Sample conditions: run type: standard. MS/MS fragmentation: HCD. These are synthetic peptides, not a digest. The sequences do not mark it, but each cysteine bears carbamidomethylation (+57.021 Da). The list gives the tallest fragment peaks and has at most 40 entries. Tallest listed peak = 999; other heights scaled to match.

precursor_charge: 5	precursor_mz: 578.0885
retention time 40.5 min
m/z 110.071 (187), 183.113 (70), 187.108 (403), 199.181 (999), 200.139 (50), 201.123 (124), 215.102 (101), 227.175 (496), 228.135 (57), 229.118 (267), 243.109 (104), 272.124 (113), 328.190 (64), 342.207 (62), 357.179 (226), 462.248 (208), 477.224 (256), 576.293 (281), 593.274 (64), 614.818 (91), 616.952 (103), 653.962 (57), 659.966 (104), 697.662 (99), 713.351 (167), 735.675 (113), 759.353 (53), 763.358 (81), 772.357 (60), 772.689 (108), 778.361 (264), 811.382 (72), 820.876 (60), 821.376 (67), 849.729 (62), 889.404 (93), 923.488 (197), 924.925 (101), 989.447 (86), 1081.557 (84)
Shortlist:
1. LLIDVGANLEAHDCHFGTPLHVACAR [99%]
Modifications: only the fixed ones
Error: -0.1 ppm
Share of listed intensity explained: 93%
Cleavages seen: 18 of 25
Fragment annotation:
y4	477.224
y5	576.293
y6	713.351
y6++	357.179
y8	923.488
y8++	462.248
y10	1081.557
y11++	614.818
y13++	763.358
y14++	820.876
y15++	889.404
y15+++	593.274
y16++	924.925
y16+++	616.952
y17++	989.447
y17+++	659.966
y18+++	697.662
y19+++	735.675
y20+++	759.353
y21+++	778.361
y22+++	811.382
y23+++	849.729
b2	227.175
a2	199.181
int(DV-CO)	187.108
int(NL-CO)	200.139
int(ID-CO)	201.123
int(DV)	215.102
int(NL)	228.135
int(ID)	229.118
int(GAN)	243.109
int(DVG)	272.124
imm H	110.071
y14++ 13C	821.376